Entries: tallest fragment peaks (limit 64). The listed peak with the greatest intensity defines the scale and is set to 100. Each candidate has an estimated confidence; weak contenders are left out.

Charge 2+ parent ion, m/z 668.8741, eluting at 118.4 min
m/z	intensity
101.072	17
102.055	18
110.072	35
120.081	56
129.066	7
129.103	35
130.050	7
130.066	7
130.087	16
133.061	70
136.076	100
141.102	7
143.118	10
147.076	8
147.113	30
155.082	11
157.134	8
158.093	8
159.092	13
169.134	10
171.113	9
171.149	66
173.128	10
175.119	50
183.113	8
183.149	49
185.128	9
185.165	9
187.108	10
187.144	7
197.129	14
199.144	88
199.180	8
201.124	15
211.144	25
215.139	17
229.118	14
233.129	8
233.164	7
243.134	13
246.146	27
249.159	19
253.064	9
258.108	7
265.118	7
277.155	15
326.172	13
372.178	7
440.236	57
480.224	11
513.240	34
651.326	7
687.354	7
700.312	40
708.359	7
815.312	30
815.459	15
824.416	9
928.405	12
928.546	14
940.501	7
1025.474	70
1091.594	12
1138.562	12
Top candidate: KITTLEEIYLN (medium)
Measured neutral mass: 1335.734 Da
Interpreted peaks:
101.072	17	n/a
102.055	18	imm E
110.072	35	n/a
120.081	56	n/a
129.066	7	n/a
129.103	35	n/a
130.050	7	n/a
130.066	7	n/a
130.087	16	n/a
133.061	70	y1
136.076	100	imm Y
141.102	7	n/a
143.118	10	n/a
147.076	8	n/a
147.113	30	n/a
155.082	11	n/a
157.134	8	n/a
158.093	8	n/a
159.092	13	n/a
169.134	10	n/a
171.113	9	n/a
171.149	66	n/a
173.128	10	n/a
175.119	50	n/a
183.113	8	n/a
183.149	49	n/a
185.128	9	n/a
185.165	9	n/a
187.108	10	n/a
187.144	7	n/a
197.129	14	n/a
199.144	88	n/a
199.180	8	n/a
201.124	15	n/a
211.144	25	n/a
215.139	17	n/a
229.118	14	y2-NH3
233.129	8	n/a
233.164	7	n/a
243.134	13	n/a
246.146	27	y2
249.159	19	n/a
253.064	9	n/a
258.108	7	n/a
265.118	7	n/a
277.155	15	n/a
326.172	13	n/a
372.178	7	n/a
440.236	57	n/a
480.224	11	n/a
513.240	34	n/a
651.326	7	y5
687.354	7	n/a
700.312	40	n/a
708.359	7	n/a
815.312	30	n/a
815.459	15	b7
824.416	9	n/a
928.405	12	n/a
928.546	14	b8
940.501	7	n/a
1025.474	70	n/a
1091.594	12	b9
1138.562	12	n/a

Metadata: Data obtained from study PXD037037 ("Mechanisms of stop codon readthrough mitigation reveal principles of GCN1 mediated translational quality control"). Organisms in this study: Caenorhabditis elegans and Homo sapiens. Proteins were proteolysed with trypsin. For these measurements the instrument was Q Exactive HF and fragmentation was done by HCD.